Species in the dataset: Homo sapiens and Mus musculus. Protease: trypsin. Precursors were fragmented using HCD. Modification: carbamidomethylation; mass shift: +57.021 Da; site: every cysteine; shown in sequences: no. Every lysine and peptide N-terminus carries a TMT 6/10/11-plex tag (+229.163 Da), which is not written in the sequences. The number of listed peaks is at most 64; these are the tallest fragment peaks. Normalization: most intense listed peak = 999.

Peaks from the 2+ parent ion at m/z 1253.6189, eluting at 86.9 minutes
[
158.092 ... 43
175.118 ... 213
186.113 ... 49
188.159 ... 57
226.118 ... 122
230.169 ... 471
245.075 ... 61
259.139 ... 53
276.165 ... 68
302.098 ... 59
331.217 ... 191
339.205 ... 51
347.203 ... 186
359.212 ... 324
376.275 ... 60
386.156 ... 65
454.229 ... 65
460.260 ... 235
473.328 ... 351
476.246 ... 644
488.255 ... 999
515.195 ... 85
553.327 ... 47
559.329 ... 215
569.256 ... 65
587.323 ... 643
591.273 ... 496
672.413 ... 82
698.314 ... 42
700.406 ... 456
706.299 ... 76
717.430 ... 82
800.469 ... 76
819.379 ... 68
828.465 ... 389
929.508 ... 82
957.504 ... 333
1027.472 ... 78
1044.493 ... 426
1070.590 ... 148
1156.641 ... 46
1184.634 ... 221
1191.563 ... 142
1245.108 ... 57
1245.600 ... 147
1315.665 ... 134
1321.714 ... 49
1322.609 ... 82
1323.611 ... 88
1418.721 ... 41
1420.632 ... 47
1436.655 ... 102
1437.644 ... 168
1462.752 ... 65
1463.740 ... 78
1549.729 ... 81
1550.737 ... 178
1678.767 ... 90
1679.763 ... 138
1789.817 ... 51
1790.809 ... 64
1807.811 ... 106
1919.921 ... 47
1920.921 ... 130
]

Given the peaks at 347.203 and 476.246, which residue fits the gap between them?
They sit 129.043 apart, and that matches glutamate (E) (residue mass 129.043).

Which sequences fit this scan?
EEVLQELNMFPQLDDEATR
Assignment confidence: 99%
Other contenders: none in contention

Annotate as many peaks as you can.
175.12: y1, 276.17: y2, 347.20: y3, 476.25: y4, 591.27: y5, 706.30: y6, 819.38: y7, 1044.49: y9, 1191.56: y10, 1322.61: y11, 1436.66: y12, 1549.73: y13, 1678.77: y14, 1919.92: y16, 359.21: b1, 488.26: b2, 587.32: b3, 700.41: b4, 828.47: b5, 957.50: b6, 1070.59: b7, 1184.63: b8, 1315.67: b9, 1462.75: b10, 158.09: y1-NH3, 259.14: y2-NH3, 1027.47: y9-NH3, 1789.82: y15-NH3, 331.22: a1, 460.26: a2, 559.33: a3, 672.41: a4, 800.47: a5, 929.51: a6, 1156.64: a8, 1245.11: p-NH3^2+, 226.12: internal-PQ, 245.08: internal-DE, 454.23: internal-PQLD, 569.26: internal-PQLDD, 230.17: tag ion, 1245.60: p-NH3^2+ M+1, 1323.61: y11 M+1, 1679.76: y14 M+1, 1790.81: y15-NH3 M+1

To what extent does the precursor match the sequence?
Theory gives m/z 1253.6203; the error is then -1.1 ppm.

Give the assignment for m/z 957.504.
m/z 957.504, ion b6, the first 6 residues (EEVLQE), charge 1+.